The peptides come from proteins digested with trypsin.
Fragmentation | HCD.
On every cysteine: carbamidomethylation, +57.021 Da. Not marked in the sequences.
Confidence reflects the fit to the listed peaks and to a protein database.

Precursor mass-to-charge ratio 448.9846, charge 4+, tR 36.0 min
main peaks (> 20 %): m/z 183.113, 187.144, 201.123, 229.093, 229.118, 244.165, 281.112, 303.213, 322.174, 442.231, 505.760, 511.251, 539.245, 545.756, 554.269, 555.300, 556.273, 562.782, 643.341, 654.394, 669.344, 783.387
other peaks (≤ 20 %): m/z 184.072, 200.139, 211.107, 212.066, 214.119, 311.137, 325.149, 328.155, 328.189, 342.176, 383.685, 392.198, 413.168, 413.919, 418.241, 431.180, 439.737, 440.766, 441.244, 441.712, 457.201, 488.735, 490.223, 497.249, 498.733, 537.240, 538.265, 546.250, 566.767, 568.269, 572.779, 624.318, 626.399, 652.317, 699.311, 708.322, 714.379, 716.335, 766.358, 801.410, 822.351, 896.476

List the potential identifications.
#1 VEVNNLNNLNNHDRK	99%

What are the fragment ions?
201.123: a2 | 211.107: b2-H2O | 214.119: VN internal | 229.093: NN internal | 229.118: b2 | 303.213: y2 | 328.189: b3 | 342.176: NNL internal | 383.685: y6-NH3 2+ | 392.198: y6 2+ | 418.241: y3 | 439.737: y7-H2O 2+ | 441.244: VNNL internal | 442.231: b4 | 457.201: EVNN internal | 497.249: y8-NH3 2+ | 505.760: y8 2+ | 538.265: b5-H2O | 539.245: b5-NH3 | 554.269: y9-NH3 2+ | 555.300: y4 | 556.273: b5 | 562.782: y9 2+ | 652.317: y5-NH3 | 896.476: y7